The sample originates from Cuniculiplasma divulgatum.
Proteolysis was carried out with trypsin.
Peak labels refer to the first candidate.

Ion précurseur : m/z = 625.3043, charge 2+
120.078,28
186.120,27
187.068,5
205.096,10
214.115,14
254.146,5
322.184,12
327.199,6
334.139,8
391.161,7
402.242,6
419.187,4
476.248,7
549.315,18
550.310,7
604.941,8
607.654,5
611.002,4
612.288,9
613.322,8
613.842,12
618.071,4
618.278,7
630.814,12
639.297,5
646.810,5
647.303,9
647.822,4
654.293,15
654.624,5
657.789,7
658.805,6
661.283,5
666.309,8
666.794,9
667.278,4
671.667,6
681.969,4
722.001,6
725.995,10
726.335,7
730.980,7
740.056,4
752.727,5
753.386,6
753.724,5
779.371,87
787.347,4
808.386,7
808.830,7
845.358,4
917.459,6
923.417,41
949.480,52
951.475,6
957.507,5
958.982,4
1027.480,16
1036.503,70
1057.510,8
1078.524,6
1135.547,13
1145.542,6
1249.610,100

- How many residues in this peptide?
  10 residues.

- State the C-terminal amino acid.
  Arginine, written R.

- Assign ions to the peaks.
  322.18 [y2]; 808.39 [y6]; 923.42 [y7]; 1036.50 [y8]; 1135.55 [y9]; 214.12 [b2]; 327.20 [b3]; 186.12 [a2]; 120.08 [imm F]

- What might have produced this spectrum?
  NVIDEEIDFR - 99%

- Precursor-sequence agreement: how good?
  That is an error of -3.7 ppm, since the calculated m/z is 625.3066.

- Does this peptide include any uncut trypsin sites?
  There are none.

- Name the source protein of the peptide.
  Glucosamine 6-phosphate synthase (CPM_0783, A0A1R4A6M4), residues 33 to 42; number of other genes with the same peptide: 1.